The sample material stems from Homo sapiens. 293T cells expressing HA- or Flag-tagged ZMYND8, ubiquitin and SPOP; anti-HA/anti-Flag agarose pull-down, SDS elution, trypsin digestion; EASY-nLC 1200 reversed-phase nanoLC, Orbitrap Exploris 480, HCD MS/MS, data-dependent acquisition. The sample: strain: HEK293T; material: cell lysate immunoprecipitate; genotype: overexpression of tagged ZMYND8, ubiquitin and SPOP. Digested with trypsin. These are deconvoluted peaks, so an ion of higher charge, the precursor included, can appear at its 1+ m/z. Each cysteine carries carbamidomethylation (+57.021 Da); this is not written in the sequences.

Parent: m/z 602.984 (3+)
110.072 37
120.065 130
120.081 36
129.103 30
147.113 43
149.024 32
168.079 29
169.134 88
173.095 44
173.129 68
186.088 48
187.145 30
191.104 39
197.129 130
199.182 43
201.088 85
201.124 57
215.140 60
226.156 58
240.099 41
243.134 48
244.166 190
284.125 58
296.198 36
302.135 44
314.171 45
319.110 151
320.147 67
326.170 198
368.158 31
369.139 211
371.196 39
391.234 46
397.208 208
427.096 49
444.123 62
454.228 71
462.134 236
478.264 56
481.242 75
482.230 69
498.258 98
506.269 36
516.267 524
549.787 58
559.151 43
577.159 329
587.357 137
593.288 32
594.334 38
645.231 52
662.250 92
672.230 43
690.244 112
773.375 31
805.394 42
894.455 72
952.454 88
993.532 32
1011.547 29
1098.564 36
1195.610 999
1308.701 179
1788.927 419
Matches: {"QGAEIIPSGTEHPVFPK": "99%"}
Molecular formula: C82H127N21O25 | Theoretical neutral mass: 1805.9312 Da | Intensity explained: 38% | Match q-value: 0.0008 | From protein: FMR1-interacting protein NUFIP2 (NUFIP2, Q7Z417) | Location: 547-563 | Taxon: Homo sapiens | Measured neutral mass: 1805.930 Da | Cleavage: one end was not made by the enzyme
Fragment matches: 110.072 Imm-H | 120.081 Imm-F | 129.103 y1-H2O | 147.113 y1 | 168.079 b2-H2O | 186.088 b2 | 226.156 y2-H2O | 240.099 b3-NH3 | 244.166 y2 | 314.171 internal-AEI | 368.158 b4-H2O | 369.139 b4-NH3 | 371.196 internal-GAEI | 391.234 y3 | 481.242 b5-H2O | 482.230 b5-NH3 | 506.269 y9²⁺ | 549.787 y10²⁺ | 587.357 y5 | 594.334 b6-H2O | 1098.564 y10 | 1195.610 y11 | 1308.701 y12